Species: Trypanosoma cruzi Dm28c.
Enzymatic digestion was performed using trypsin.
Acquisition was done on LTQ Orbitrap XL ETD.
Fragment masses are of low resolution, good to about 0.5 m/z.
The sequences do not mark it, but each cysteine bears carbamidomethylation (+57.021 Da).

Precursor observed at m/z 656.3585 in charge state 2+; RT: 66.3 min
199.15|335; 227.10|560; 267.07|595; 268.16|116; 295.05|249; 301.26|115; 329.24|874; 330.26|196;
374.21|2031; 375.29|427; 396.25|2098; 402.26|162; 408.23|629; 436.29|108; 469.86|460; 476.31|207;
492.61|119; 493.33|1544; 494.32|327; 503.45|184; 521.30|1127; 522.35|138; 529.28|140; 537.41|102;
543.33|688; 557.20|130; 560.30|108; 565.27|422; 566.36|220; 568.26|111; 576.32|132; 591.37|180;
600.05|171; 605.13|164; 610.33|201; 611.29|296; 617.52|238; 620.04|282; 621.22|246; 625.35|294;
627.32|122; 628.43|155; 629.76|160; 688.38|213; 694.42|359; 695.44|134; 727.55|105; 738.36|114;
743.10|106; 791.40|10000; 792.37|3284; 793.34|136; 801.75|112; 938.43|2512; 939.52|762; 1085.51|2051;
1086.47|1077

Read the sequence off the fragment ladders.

The 2+ precursor ion, m/z 656.3585, has neutral mass 1310.702 Da.

Here is the y series, read from the C-terminus and starting from water plus a proton (19.018):
y(n) 402.26: +383.24 = a stretch of undetermined residues
y(n) 565.27: +163.01 = Y
y(n) 694.42: +129.15 = E
y(n) 791.40: +96.98 = P
y(n) 938.43: +147.03 = F
y(n) 1085.51: +147.08 = F
Beyond the last y ion, up to the whole peptide (MH+): 226.20 = maybe E + P, or L/I + L/I; order not shown

The b ladder begins at 1.007 (a proton) and is read from the N-terminus:
b2 227.10: +226.09 = maybe E + P, or L/I + L/I; order not shown
b3 374.21: +147.11 = F
b4 521.30: +147.09 = F

Partial sequence: [gap 226.09]FFPEY[gap 383.24].

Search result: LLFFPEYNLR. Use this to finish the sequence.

- LL: calculated 226.168, observed 226.09
- NLR: calculated 383.228, observed 383.24
Whole peptide: calculated 1310.702 Da, measured 1310.702.

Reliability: 99%
Fragment ions: 791.40 = y(6), 792.37 = y(6) M+1, 938.43 = y(7), 396.25 = y(6)^2+, 1085.51 = y(8), 374.21 = b(3), 493.33 = a(4), 521.30 = b(4), 1086.47 = y(8) M+1, 939.52 = y(7) M+1, 543.33 = y(8)^2+, 227.10 = b(2), 469.86 = y(7)^2+, 375.29 = b(3) M+1, 565.27 = y(4), 694.42 = y(5), 199.15 = a(2), 402.26 = y(3), 522.35 = b(4) M+1, 695.44 = y(5) M+1